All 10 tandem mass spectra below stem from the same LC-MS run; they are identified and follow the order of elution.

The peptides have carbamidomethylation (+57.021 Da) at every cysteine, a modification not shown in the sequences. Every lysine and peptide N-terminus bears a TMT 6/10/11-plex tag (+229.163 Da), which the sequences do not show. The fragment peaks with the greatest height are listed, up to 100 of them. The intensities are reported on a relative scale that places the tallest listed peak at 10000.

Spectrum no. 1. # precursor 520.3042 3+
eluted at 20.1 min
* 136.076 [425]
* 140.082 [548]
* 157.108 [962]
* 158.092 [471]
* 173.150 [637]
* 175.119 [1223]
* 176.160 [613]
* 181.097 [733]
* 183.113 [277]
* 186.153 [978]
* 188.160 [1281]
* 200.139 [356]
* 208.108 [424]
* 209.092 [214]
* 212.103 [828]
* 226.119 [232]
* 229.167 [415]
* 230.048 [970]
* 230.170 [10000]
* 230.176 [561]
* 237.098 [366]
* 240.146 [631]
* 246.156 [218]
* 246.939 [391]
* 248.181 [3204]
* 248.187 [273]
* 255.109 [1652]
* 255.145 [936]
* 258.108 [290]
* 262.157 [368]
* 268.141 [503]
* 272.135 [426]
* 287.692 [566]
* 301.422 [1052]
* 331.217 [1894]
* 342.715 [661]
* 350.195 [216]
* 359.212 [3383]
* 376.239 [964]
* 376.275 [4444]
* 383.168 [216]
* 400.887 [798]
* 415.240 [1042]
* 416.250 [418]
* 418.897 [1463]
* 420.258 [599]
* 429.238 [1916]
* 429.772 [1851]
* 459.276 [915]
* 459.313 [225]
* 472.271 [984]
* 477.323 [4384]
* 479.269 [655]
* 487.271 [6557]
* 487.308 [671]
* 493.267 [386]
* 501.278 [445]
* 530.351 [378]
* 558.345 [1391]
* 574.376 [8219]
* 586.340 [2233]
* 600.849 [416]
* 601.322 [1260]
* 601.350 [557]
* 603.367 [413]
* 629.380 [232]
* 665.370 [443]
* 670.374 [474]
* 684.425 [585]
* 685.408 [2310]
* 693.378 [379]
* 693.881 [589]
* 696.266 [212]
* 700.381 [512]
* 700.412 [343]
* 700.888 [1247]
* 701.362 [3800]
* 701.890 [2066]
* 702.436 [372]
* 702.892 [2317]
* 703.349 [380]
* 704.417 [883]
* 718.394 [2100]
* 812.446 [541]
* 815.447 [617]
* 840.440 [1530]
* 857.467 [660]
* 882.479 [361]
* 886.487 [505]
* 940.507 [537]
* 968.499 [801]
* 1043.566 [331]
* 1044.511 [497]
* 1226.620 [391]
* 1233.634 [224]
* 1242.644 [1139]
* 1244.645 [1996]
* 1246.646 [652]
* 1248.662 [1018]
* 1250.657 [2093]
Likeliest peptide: EQVDRQPTK, 0.99
Fragment matches: y1 = 376.275, y2 = 477.323, y3 = 574.376, y3++ = 287.692, y4 = 702.436, y5++ = 429.772, y8++ = 600.849, b1 = 359.212, b2 = 487.271, b3 = 586.340, b4 = 701.362, b5 = 857.467, b5++ = 429.238, b6++ = 493.267, y2-H2O = 459.313, y4-H2O = 684.425, y4-NH3 = 685.408, y4-H2O++ = 342.715, b5-NH3 = 840.440, b6-NH3 = 968.499, a1 = 331.217, a2 = 459.276, a3 = 558.345, int. QP = 226.119, int. DR = 272.135, whole tag = 230.170, y8++ isotope = 601.350

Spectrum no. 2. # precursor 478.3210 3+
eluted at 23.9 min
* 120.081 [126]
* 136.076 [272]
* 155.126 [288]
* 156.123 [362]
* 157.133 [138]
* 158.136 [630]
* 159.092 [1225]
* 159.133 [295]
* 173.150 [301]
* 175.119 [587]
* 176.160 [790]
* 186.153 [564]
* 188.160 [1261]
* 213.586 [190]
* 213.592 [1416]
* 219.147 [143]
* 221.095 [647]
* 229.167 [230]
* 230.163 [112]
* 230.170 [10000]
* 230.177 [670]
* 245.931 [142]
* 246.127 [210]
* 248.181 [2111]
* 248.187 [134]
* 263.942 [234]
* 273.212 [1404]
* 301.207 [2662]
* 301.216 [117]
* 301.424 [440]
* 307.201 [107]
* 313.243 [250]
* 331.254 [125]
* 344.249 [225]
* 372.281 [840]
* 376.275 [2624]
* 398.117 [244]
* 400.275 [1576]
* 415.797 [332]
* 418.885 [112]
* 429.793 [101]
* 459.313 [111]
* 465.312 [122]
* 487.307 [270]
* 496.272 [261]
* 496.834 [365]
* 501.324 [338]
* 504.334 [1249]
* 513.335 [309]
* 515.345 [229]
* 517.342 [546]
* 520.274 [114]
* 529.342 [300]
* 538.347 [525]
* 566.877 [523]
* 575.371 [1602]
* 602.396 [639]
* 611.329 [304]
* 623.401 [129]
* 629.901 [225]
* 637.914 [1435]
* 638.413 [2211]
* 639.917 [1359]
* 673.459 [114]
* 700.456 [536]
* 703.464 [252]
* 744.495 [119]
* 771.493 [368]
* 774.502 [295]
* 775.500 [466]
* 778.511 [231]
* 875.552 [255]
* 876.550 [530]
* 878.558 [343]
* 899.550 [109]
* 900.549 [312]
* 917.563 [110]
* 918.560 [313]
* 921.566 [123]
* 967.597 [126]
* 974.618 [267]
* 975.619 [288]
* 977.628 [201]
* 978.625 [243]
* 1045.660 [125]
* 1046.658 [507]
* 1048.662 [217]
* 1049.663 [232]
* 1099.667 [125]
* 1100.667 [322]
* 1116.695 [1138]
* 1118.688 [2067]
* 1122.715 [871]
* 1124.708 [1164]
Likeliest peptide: AVTKAQK, 0.98
Fragment matches: y1 = 376.275, y2 = 504.334, y3 = 575.371, y5++ = 517.342, y6++ = 566.877, b1 = 301.207, b2 = 400.275, b3 = 501.324, b4++ = 429.793, b5++ = 465.312, b6++ = 529.342, y2-NH3 = 487.307, a1 = 273.212, a2 = 372.281, whole tag = 230.170

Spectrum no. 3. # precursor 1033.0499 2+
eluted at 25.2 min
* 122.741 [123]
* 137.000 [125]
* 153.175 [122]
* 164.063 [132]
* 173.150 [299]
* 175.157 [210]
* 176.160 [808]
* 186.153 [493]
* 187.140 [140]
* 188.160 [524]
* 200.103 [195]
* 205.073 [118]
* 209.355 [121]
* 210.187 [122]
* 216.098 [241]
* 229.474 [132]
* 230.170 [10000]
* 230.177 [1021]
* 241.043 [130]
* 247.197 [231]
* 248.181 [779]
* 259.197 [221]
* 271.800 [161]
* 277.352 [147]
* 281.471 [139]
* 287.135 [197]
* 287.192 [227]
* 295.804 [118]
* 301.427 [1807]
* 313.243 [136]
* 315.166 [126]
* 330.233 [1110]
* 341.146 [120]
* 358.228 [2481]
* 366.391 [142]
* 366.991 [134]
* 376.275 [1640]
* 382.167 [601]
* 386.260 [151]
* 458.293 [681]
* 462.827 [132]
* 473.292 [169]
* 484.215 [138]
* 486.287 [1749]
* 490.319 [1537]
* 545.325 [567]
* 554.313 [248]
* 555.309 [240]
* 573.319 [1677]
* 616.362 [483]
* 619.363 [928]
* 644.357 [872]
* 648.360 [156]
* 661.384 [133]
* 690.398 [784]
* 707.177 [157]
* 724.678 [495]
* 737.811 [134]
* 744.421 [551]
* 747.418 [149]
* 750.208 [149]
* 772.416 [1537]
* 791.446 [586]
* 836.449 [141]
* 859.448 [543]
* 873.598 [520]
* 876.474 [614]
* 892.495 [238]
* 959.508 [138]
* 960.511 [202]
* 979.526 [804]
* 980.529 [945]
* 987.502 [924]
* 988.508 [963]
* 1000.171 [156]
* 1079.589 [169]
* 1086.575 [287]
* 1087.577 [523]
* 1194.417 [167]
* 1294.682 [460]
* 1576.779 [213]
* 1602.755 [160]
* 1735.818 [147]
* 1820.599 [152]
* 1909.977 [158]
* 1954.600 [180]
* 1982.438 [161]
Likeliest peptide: QQSAQSQVSTTAENK, 0.99
Fragment matches: y1 = 376.275, y2 = 490.319, y3 = 619.363, y4 = 690.398, y5 = 791.446, y6 = 892.495, y7 = 979.526, b1 = 358.228, b2 = 486.287, b3 = 573.319, b4 = 644.357, b5 = 772.416, b6 = 859.448, b7 = 987.502, b8 = 1086.575, y2-NH3 = 473.292, b3-H2O = 555.309, a1 = 330.233, a2 = 458.293, a3 = 545.325, a4 = 616.362, a5 = 744.421, a7 = 959.508, int. QSA = 287.135, int. SQV = 315.166, whole tag = 230.170, y7 isotope = 980.529, b7 isotope = 988.508

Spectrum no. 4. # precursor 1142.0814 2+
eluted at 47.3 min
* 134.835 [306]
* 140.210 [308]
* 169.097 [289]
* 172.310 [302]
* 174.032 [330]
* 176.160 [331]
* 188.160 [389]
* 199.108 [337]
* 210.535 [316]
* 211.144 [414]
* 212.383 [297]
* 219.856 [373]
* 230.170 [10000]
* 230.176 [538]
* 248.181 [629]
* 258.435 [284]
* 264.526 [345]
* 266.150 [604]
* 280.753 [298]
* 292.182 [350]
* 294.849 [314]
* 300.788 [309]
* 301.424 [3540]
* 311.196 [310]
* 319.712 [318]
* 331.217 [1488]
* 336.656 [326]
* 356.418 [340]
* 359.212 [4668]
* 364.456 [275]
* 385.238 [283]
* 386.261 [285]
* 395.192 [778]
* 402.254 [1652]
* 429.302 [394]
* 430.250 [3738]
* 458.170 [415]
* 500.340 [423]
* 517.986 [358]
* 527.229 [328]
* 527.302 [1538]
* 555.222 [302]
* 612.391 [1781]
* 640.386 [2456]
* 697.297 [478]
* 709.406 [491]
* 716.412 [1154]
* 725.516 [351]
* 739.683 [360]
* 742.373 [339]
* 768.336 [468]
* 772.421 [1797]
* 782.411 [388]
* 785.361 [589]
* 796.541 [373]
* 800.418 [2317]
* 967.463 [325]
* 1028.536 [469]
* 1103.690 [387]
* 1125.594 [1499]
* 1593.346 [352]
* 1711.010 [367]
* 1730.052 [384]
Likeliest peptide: EAPLCPPAECAAAKPEN, 0.90
Fragment matches: y4 = 716.412, y12++ = 742.373, b1 = 359.212, b2 = 430.250, b3 = 527.302, b4 = 640.386, b5 = 800.418, b5-H2O = 782.411, a1 = 331.217, a2 = 402.254, a4 = 612.391, a5 = 772.421, int. PPA = 266.150, int. PPAE = 395.192, int. PAEC = 458.170, int. AAK = 500.340, int. PPAEC = 555.222, whole tag = 230.170

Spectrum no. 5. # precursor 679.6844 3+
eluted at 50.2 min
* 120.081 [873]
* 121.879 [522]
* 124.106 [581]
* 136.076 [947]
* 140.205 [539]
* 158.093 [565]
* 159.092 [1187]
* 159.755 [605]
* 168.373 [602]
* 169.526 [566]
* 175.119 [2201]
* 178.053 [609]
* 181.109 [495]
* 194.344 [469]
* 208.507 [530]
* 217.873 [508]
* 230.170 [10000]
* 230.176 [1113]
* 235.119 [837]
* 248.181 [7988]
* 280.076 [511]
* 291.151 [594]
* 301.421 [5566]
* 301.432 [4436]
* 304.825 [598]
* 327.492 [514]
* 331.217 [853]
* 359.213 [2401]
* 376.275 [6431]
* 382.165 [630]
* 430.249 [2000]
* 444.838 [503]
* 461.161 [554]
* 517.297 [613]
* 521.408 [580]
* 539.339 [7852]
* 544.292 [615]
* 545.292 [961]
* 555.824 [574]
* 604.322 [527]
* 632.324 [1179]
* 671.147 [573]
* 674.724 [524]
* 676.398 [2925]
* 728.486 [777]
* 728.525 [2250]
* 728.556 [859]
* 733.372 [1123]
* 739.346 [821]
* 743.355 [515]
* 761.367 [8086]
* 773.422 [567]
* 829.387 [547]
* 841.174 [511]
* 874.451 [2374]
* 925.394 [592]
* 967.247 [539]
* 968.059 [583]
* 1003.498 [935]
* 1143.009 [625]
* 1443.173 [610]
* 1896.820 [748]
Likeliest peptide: EWSEIETQEHYK, 0.99
Fragment matches: y1 = 376.275, y2 = 539.339, y3 = 676.398, b1 = 359.213, b2 = 545.292, b3 = 632.324, b4 = 761.367, b5 = 874.451, b6 = 1003.498, b4-H2O = 743.355, a1 = 331.217, a2 = 517.297, a4 = 733.372, imm(Y) = 136.076, imm(W) = 159.092, whole tag = 230.170

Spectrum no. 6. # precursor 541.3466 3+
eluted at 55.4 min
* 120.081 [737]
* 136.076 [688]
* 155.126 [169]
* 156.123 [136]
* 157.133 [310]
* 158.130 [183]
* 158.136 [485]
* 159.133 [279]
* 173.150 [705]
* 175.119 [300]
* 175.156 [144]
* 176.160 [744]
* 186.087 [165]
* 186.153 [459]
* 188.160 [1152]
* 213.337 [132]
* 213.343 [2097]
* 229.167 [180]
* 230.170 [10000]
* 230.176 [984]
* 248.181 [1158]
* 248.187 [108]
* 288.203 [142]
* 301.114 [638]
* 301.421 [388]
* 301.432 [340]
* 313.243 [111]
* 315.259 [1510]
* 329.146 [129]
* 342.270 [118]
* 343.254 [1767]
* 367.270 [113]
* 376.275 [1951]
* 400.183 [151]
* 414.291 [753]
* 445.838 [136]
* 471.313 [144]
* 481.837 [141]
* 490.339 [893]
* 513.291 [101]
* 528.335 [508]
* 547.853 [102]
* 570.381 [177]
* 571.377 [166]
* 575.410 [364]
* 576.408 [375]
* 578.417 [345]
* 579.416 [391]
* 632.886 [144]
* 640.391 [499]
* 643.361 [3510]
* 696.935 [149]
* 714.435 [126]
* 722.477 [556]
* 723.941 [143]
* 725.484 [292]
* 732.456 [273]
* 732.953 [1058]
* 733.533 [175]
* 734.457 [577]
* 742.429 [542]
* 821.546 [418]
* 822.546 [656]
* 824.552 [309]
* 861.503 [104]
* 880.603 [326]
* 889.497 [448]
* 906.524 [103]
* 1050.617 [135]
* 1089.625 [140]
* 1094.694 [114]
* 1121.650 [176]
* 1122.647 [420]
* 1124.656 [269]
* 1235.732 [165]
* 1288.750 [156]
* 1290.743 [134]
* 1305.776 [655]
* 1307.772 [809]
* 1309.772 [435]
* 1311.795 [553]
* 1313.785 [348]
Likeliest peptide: IANDVFKK, 0.99
Fragment matches: y1 = 376.275, y2 = 733.533, y2++ = 367.270, y3 = 880.603, y4++ = 490.339, y5 = 1094.694, y5++ = 547.853, y7++ = 640.391, b1 = 343.254, b2 = 414.291, b3 = 528.335, b4 = 643.361, b5 = 742.429, b6 = 889.497, a1 = 315.259, a5 = 714.435, a6 = 861.503, int. AND = 301.114, int. NDV = 329.146, int. ANDV = 400.183, imm(F) = 120.081, whole tag = 230.170

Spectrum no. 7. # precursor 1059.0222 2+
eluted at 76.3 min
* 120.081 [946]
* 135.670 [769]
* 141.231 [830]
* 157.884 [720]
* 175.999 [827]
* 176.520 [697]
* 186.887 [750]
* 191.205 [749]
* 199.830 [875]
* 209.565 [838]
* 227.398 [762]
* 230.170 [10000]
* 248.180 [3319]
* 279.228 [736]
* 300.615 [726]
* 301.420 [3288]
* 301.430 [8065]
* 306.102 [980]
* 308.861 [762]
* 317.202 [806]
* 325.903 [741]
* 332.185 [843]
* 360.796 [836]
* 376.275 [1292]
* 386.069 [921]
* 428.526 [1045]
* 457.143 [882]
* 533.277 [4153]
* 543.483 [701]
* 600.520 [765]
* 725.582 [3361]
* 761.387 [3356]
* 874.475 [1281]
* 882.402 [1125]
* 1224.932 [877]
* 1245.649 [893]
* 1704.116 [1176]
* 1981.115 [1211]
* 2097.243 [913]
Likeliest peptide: SSEVEIFVDCECGK, 0.90
Fragment matches: y1 = 376.275, y5 = 882.402, b1 = 317.202, b3 = 533.277, b5 = 761.387, b6 = 874.475, imm(F) = 120.081, whole tag = 230.170

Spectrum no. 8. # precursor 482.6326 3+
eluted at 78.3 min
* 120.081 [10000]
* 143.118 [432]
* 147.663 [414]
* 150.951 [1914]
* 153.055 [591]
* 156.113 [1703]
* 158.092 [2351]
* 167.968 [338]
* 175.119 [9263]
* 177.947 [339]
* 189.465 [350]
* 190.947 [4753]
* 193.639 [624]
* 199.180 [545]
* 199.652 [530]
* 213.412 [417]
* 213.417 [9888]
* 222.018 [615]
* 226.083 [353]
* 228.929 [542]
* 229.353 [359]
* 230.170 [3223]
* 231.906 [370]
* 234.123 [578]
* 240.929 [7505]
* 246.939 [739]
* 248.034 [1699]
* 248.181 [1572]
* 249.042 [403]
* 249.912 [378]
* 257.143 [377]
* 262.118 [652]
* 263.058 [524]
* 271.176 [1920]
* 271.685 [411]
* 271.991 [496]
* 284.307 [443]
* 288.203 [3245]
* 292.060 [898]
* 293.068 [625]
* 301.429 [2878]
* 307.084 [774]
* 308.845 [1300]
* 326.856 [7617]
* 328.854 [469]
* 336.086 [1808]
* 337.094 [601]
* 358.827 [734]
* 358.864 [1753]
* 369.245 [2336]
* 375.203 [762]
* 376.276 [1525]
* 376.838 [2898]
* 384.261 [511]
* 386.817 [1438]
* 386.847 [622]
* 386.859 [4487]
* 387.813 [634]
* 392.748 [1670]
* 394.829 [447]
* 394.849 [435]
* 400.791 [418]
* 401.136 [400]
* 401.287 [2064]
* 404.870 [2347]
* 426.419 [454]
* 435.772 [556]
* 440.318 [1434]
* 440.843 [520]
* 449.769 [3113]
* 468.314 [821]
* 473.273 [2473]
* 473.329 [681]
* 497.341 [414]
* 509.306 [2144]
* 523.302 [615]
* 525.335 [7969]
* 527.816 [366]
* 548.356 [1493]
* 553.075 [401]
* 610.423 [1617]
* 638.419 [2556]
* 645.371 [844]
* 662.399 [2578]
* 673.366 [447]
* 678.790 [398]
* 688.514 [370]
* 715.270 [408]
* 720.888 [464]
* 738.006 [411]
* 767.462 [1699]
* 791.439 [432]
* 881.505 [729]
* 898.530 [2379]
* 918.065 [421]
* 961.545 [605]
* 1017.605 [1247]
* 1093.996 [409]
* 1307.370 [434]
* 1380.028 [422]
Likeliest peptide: RVGLENFLLR, 0.99
Fragment matches: y1 = 175.119, y2 = 288.203, y3 = 401.287, y4 = 548.356, y5 = 662.399, y6 = 791.439, y8 = 961.545, b1++ = 193.639, b3++ = 271.685, b5++ = 392.748, b6 = 898.530, b6++ = 449.769, b7++ = 523.302, y1-NH3 = 158.092, y2-NH3 = 271.176, y3-NH3 = 384.261, y5-NH3 = 645.371, b2-NH3 = 468.314, b3-NH3 = 525.335, b4-NH3 = 638.419, b5-NH3 = 767.462, b6-NH3 = 881.505, int. NFL = 375.203, imm(F) = 120.081, whole tag = 230.170

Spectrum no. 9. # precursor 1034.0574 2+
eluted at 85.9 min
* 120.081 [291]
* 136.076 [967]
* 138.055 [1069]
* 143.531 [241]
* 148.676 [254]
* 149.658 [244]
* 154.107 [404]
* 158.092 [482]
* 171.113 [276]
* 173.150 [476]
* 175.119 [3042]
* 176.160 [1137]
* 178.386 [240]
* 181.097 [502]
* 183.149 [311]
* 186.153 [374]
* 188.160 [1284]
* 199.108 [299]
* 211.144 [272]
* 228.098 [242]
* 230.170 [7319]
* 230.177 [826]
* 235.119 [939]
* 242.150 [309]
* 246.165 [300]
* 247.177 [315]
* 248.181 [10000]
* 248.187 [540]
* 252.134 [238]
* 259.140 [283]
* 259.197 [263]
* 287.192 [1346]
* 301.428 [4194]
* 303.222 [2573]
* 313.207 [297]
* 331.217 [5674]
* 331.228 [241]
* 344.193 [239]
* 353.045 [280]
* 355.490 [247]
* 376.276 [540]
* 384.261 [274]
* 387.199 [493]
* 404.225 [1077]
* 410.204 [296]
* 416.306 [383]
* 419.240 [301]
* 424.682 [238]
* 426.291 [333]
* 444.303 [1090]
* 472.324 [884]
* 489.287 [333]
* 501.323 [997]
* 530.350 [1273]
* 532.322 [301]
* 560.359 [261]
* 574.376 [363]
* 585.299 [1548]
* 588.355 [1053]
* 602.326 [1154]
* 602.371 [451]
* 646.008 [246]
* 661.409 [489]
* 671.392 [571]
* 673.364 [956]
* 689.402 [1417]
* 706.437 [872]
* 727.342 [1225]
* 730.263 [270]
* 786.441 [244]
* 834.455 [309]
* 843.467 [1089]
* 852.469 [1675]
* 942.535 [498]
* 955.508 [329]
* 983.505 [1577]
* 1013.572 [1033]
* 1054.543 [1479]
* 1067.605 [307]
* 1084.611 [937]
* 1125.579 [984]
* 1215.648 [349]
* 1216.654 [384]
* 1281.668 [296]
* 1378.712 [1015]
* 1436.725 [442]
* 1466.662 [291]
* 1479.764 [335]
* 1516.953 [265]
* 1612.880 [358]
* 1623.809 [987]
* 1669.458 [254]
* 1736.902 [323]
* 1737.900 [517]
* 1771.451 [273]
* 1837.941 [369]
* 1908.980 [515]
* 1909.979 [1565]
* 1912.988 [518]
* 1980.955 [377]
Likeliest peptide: TIGSTYMAAVGLAPTAGTR, 0.99
Fragment matches: y1 = 175.119, y4 = 404.225, y6 = 602.326, y7 = 673.364, y8 = 786.441, y9 = 843.467, y10 = 942.535, y11 = 1013.572, y12 = 1084.611, y13 = 1215.648, y14 = 1378.712, y15 = 1479.764, y17 = 1623.809, y18 = 1736.902, b1 = 331.217, b2 = 444.303, b3 = 501.323, b4 = 588.355, b5 = 689.402, b6 = 852.469, b7 = 983.505, b8 = 1054.543, b9 = 1125.579, b11 = 1281.668, y1-NH3 = 158.092, y2-NH3 = 259.140, y4-NH3 = 387.199, y6-NH3 = 585.299, b2-H2O = 426.291, b5-H2O = 671.392, b6-H2O = 834.455, a1 = 303.222, a2 = 416.306, a4 = 560.359, a5 = 661.409, a7 = 955.508, int. IG = 171.113, int. PT-H2O = 181.097, int. PT = 199.108, int. AAV = 242.150, imm(Y) = 136.076, whole tag = 230.170, y13 isotope = 1216.654, y18 isotope = 1737.900

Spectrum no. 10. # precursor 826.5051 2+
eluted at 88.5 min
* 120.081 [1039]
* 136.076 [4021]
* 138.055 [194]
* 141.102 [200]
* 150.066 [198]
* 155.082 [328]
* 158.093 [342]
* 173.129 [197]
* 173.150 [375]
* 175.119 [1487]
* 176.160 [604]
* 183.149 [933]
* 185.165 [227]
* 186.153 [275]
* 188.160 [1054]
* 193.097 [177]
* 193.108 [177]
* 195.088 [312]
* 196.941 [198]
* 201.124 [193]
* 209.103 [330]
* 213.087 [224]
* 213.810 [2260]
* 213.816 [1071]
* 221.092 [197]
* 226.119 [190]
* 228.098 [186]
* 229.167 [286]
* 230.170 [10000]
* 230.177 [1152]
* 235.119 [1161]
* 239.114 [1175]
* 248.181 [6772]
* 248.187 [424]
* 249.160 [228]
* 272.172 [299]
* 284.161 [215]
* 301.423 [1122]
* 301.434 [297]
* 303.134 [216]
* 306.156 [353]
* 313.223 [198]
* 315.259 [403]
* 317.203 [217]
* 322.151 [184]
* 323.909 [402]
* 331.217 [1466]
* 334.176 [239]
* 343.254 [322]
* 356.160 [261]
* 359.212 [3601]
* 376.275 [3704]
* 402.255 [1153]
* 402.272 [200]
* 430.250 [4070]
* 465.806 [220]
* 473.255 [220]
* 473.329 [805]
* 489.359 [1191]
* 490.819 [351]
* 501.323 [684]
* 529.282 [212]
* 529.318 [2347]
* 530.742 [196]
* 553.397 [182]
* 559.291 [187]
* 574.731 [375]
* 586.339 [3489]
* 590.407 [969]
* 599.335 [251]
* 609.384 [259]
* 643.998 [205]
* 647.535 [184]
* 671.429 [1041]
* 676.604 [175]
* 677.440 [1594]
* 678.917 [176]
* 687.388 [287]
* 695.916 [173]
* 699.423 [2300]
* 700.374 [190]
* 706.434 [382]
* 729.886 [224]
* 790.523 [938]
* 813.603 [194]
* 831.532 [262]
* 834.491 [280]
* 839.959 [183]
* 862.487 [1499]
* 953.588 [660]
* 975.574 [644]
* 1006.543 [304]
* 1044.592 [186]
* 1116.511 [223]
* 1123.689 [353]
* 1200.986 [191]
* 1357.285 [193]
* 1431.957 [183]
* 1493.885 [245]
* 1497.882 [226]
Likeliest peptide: EAVGIYISTLK, 0.99
Fragment matches: y1 = 376.275, y2 = 489.359, y3 = 590.407, y4 = 677.440, y5 = 790.523, y6 = 953.588, y8 = 1123.689, b1 = 359.212, b2 = 430.250, b3 = 529.318, b4 = 586.339, b5 = 699.423, b6 = 862.487, b7 = 975.574, b8-H2O = 1044.592, a1 = 331.217, a2 = 402.255, a3 = 501.323, a5 = 671.429, a6 = 834.491, int. IS-CO = 173.129, int. IS = 201.124, int. GIY = 334.176, imm(Y) = 136.076, whole tag = 230.170

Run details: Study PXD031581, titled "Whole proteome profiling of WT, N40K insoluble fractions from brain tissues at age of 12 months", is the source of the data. Species: Mus musculus. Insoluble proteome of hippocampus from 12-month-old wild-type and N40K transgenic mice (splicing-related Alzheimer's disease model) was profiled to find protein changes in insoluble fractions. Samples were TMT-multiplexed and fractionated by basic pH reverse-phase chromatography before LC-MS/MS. Recorded for this sample: run type: fraction series; material: hippocampus; time: 12 months of age; extract: RIPA-insoluble fraction (8 M urea, 2% SDS); tmt mix: wild type and N40K transgenic; fraction: 28. The protease used was trypsin. Note that the data were acquired on Q Exactive HF with HCD fragmentation.